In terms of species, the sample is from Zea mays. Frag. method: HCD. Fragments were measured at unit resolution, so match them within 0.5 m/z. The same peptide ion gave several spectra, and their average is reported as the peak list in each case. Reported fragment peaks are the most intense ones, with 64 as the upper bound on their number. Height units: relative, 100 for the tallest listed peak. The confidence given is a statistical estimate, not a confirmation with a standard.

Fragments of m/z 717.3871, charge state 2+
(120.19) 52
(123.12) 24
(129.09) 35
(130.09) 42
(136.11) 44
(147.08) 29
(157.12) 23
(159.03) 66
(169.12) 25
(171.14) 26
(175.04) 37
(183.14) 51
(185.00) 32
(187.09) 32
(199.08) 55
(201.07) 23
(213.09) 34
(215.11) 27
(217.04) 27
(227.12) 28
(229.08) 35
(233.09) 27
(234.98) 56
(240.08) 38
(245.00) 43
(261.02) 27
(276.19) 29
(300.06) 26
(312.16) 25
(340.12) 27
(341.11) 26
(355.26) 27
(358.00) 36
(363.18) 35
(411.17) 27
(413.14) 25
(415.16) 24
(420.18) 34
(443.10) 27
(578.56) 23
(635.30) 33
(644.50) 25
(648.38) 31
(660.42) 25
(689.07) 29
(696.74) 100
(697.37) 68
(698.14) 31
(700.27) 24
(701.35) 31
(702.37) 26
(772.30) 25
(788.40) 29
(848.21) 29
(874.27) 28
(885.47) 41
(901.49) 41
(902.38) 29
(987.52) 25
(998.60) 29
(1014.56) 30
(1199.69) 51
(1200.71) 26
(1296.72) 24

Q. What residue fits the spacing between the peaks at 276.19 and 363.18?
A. Observed difference: 86.99. Matching residue: serine (S). Residue mass: 87.03.

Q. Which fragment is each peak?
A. 147.08 y1; 276.19 y2; 363.18 y3; 660.42 y6; 788.40 y7; 901.49 y8; 1014.56 y9; 1199.69 y11; 234.98 b2; 420.18 b4; 129.09 y1-H2O; 217.04 b2-H2O; 902.38 y8 isotope; 1200.71 y11 isotope

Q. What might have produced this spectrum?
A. {"SM[Oxidation]GQILQALLSEK": "99%"}

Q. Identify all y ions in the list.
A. y1, y2, y3, y6, y7, y8, y9 and y11.